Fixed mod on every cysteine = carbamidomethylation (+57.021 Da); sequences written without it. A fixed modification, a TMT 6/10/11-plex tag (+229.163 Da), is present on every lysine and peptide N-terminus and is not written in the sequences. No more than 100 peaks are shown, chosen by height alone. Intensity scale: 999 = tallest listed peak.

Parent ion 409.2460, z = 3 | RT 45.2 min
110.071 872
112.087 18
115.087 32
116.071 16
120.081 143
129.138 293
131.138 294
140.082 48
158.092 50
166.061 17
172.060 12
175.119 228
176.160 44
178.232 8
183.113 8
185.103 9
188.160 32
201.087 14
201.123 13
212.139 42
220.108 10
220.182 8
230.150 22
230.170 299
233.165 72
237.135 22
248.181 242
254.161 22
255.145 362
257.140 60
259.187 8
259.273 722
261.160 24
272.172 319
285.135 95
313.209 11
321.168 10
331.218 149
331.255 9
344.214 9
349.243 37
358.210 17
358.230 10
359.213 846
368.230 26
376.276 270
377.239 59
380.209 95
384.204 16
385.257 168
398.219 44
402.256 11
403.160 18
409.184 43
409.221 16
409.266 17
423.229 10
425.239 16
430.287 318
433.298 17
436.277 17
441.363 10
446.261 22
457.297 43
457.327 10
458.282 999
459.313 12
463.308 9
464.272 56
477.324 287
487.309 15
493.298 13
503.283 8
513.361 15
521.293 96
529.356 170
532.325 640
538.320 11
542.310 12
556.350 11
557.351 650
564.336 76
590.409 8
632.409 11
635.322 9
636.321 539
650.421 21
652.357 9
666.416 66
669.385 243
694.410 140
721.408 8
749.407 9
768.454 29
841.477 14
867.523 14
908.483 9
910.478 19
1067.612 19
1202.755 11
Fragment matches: 175.119: y1+ +R, 272.172: y2+ +P, 385.257: y3+ +I, 532.325: y4+ +F, 669.385: y5+ +H, 768.454: y6+ +V, 867.523: y7+ +V, 359.213: b1+ +E, 458.282: b2+ +V, 557.351: b3+ +V, 694.410: b4+ +H, 841.477: b5+ +F, 158.092: y1-NH3+, 254.161: y2-H2O+, 255.145: y2-NH3+, 368.230: y3-NH3+, 652.357: y5-NH3+, 331.218: a1+, 430.287: a2+, 529.356: a3+, 666.416: a4+, 233.165: int(FI-CO), 237.135: int(VH), 257.140: int(HF-CO), 261.160: int(FI), 285.135: int(HF), 384.204: int(VHF), 398.219: int(HFI), 110.071: imm. H, 112.087: imm. R-NH3, 120.081: imm. F, 230.170: intact tag, 129.138: tag reporter, 131.138: tag reporter
Proposed peptides:
- EVVHFIPR (confidence 0.99)
Precursor error: -1.6 ppm | Matched intensity: 70% | Backbone bonds with an ion: 7 of 7 | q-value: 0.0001 | From protein: Bacilliredoxin BrxA (brxA, P54170) | Position in protein: 114-121

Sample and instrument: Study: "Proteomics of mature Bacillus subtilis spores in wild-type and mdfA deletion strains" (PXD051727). The sample under study is from Bacillus subtilis PY79. Proteins were subjected to digestion with trypsin. The data come from Orbitrap Fusion.